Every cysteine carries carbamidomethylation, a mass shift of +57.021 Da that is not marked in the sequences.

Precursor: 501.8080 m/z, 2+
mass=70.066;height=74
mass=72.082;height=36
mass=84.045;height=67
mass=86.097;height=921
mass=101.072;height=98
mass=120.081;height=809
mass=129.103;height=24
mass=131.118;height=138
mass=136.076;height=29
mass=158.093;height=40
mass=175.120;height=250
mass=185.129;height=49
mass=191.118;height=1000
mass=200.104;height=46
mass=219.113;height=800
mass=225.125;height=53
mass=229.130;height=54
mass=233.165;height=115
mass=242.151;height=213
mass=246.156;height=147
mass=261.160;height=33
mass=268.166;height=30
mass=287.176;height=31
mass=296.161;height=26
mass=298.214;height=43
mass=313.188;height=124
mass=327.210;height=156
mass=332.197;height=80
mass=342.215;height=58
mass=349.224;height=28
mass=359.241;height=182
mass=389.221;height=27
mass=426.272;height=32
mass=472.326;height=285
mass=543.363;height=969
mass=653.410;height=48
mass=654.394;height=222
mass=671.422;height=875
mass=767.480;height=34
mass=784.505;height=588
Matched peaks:
175.12,y1
246.16,y2
359.24,y3
472.33,y4
543.36,y5
671.42,y6
784.51,y7
219.11,b2
332.20,b3
158.09,y1-NH3
229.13,y2-NH3
342.22,y3-NH3
654.39,y6-NH3
767.48,y7-NH3
191.12,a2
185.13,AI internal
200.10,QA internal
233.17,FL-CO internal
242.15,LQ internal
261.16,FL internal
298.21,AIL internal
313.19,LQA internal
389.22,FLQ internal
426.27,LQAI internal
84.05,imm. Q-NH3
86.10,imm. L/I
101.07,imm. Q
120.08,imm. F
Plausible peptides:
  AFLQAILAR (prob. 0.99)
Formula: C47H79N13O11 | Error: -0.8 ppm | Share of listed intensity explained: 92% | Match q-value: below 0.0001 | From protein: Non-structural maintenance of chromosomes element 1 homolog (FUG_LOCUS187925, A0A2H3FHX1) | Residues: 12-20 | Species: Gibberella zeae | Stretches of unproven order: A1-F2

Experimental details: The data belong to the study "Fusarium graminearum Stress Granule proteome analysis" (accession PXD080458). Derived from Fusarium graminearum. Recorded for this sample: extract: stress granule-enriched fraction. The digest was prepared with trypsin. Instrument = Q Exactive.